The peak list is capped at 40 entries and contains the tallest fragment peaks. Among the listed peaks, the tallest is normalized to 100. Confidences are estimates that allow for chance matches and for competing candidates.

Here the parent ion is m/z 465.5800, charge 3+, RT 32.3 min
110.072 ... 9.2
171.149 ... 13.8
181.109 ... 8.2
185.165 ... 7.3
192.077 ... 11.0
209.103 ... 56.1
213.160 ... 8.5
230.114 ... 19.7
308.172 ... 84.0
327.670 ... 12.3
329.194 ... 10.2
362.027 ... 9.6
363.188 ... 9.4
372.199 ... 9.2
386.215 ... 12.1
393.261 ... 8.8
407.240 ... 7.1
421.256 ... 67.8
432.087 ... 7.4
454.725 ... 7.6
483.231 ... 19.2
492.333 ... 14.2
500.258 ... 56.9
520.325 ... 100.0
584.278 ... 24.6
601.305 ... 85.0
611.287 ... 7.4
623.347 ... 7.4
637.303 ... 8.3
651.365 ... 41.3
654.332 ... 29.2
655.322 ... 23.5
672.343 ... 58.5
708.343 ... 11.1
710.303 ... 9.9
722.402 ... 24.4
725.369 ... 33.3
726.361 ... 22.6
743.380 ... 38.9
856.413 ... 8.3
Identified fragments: {"230.114": "y2", "386.215": "y3", "500.258": "y4", "601.305": "y5", "672.343": "y6", "743.380": "y7", "209.103": "b2", "308.172": "b3", "421.256": "b4", "520.325": "b5", "651.365": "b6", "722.402": "b7", "483.231": "y4-NH3", "584.278": "y5-NH3", "654.332": "y6-H2O", "655.322": "y6-NH3", "327.670": "y6-H2O^2", "725.369": "y7-H2O", "363.188": "y7-H2O^2", "856.413": "y8-H2O", "181.109": "a2", "393.261": "a4", "492.333": "a5", "185.165": "int VI-CO", "213.160": "int VI", "372.199": "int TNR", "110.072": "imm. H"}
Proposed sequence: AHVIVMAATNRPN selected as M+1 0.90
Modified residues: none
Molecular formula: C59H100N20O17S
Backbone bonds with an ion: 10 of 12
Protein: Transitional endoplasmic reticulum ATPase (VCP, P55072)
Position in protein: 339-351
Species: Homo sapiens
Precursor neutral mass: 1393.718 Da (M+1 peak)

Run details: Sample: Homo sapiens. The experiment used HCD for fragmentation.